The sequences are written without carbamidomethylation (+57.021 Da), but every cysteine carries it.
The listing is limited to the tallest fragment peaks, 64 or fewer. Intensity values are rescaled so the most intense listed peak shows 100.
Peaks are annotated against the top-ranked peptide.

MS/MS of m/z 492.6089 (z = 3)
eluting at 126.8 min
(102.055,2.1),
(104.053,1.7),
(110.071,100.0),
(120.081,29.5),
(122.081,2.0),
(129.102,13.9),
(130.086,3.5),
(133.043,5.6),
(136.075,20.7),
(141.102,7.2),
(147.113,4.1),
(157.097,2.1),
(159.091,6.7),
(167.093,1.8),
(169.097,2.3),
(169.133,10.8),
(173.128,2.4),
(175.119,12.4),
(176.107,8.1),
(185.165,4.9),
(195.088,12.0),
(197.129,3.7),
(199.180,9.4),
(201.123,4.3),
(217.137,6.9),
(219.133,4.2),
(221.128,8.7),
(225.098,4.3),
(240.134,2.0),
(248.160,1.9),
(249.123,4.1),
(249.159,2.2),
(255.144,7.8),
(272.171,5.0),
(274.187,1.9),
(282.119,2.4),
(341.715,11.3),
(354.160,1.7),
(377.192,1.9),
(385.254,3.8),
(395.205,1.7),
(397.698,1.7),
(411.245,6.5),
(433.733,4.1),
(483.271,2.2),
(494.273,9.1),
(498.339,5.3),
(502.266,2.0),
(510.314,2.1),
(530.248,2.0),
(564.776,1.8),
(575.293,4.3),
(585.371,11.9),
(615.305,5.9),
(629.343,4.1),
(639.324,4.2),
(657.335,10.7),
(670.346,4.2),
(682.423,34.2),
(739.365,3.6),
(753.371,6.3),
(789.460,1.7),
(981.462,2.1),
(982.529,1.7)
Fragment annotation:
175.12	y1 +R
272.17	y2 +P
385.25	y3 +L
498.34	y4 +I
585.37	y5 +S
682.42	y6 +P
341.72	y6 2+
195.09	b2 +HG
282.12	b3 +S
395.21	b4 +I
494.27	b5 +V
657.34	b6 +Y
397.70	b7 2+ +H
255.14	y2-NH3
377.19	b4-H2O
639.32	b6-H2O
167.09	a2
629.34	a6
173.13	internal-SI-CO
201.12	internal-SI
110.07	Imm-H
136.08	Imm-Y
Interpretation: HGSIVYHPSILPR - confident
Monoisotopic mass: 1474.8045 Da
Share of listed intensity explained: 57%
Protein: 10-formyltetrahydrofolate dehydrogenase (TRIADDRAFT_37496, B3RUH8)
Neutral mass: 1474.805 Da
Residues whose order the peaks leave open: H1-G2

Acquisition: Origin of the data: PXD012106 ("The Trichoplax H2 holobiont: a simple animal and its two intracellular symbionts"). Sample: Trichoplax sp. H2. The peptides come from proteins digested with trypsin. The instrument in this experiment was Q Exactive; ions were fragmented by HCD.